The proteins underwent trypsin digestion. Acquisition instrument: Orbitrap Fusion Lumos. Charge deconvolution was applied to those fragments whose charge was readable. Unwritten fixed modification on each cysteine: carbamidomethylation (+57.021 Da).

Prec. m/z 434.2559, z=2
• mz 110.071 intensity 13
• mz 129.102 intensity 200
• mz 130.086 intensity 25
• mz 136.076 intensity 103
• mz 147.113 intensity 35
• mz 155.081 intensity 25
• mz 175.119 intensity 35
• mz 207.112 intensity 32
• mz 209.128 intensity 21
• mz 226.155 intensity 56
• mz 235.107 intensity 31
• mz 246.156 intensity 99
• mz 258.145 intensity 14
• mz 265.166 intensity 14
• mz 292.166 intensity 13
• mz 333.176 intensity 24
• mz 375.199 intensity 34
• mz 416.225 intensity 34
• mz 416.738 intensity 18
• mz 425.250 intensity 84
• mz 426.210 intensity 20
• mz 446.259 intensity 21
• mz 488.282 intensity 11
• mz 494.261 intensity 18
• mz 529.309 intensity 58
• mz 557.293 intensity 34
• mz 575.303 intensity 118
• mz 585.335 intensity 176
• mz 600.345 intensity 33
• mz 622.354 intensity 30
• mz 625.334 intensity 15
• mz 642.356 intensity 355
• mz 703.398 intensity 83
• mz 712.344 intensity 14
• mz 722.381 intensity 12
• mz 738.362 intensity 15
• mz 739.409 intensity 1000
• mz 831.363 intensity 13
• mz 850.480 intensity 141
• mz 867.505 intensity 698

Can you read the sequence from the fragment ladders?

Neutral precursor mass: 866.497 Da, from m/z 434.2559 at charge 2+.

Stepping through the y ions from the C-terminus, beginning from water plus a proton (19.018):
y1 175.119: +156.101 = R
y2 246.156: +71.037 = A
y3 375.199: +129.043 = E
y4 488.282: +113.083 = L/I
y5 585.335: +97.053 = P
y6 642.356: +57.021 = G
y7 739.409: +97.053 = P
From: last y ion; to: whole peptide (MH+); difference: 128.10 = K

The b-ion series, read from the N-terminus, with a start of 1.007 (one proton):
b2 226.155: +225.148 = possibly K + P
b 622.354: +396.199 = an unassigned stretch
Last b ion to whole peptide (MH+, less water): 227.14 = possibly A + R, or L/I + N, or Q + V

KPGPLEAR is the matched peptide, and its calculated mass is 866.497 Da. The masses do not tell L from I, so that choice is not read from the ladders.

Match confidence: high, 99%
Assignments:
- internal PG, 155.081
- y1, 175.119
- b2-17, 209.128
- b2, 226.155
- y2, 246.156
- b3-18, 265.166
- y3, 375.199
- prec-18(2+), 425.250
- y4, 488.282
- internal PGPLE, 494.261
- y5, 585.335
- b6, 622.354
- y6-17, 625.334
- y6, 642.356
- y7-17, 722.381
- y7, 739.409
- prec, 867.505